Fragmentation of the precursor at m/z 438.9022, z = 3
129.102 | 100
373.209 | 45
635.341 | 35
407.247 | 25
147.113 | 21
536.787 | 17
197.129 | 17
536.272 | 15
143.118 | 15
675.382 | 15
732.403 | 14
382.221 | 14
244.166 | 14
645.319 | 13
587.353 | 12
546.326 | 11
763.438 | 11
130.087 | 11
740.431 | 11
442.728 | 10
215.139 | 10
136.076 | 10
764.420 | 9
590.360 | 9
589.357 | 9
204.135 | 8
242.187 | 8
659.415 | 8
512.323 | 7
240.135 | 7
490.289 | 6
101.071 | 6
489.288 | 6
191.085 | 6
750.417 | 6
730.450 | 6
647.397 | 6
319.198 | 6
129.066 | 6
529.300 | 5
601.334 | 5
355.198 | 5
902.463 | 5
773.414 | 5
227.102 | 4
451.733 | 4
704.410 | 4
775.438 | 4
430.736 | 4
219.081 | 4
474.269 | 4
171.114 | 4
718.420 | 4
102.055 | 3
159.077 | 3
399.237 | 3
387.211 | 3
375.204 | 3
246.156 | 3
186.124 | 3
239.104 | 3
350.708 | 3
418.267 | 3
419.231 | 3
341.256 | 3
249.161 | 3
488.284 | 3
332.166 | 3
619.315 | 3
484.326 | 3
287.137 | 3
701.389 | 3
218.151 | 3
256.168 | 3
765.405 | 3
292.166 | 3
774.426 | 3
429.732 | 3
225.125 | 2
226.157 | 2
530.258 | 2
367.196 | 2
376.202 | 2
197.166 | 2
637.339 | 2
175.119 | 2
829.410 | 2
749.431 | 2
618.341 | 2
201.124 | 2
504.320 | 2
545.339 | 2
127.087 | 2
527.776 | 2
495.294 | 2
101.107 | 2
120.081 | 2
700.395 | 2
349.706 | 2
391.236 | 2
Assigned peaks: 147.113 (y1 +K), 244.166 (y2 +P), 373.209 (y3 +E), 645.319 (y6 +GSQ), 773.414 (y7 +K), 387.211 (y7^2+), 902.463 (y8 +E), 451.733 (y8^2+), 536.787 (y10^2+ +GI), 536.272 (b10^2+), 129.102 (y1-H2O), 130.087 (y1-NH3), 226.157 (y2-H2O), 355.198 (y3-H2O), 442.728 (y8-H2O^2+), 527.776 (y10-H2O^2+), 225.125 (b2-H2O), 102.055 (a1), 215.139 (a2), 101.071 (immonium Q), 101.107 (immonium K)
Candidates, best first:
- EIGIEKGSQEPK - leaning
- ELGIEKGSQEPK - doubtful
Precursor neutral mass: 1313.685 Da
Further peaks fit a co-eluting peptide: LKVYPEK [z=2] - 242.187 (b2), 341.256 (b3), 504.320 (b4), 635.341 (y5), 763.438 (y6)

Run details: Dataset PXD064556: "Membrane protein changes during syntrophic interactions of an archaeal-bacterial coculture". Species in the dataset: Nitratidesulfovibrio vulgaris str. Hildenborough and Methanococcus maripaludis S2. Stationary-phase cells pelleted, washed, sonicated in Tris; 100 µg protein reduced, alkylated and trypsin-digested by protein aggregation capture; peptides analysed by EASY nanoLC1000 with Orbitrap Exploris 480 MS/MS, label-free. Experimental condition: treatment: monoculture; material: whole cells; medium: CCMA medium, anaerobic, 37 °C; time: stationary phase. The digestion used trypsin. Spectra were recorded on Orbitrap Exploris 480 using HCD fragmentation.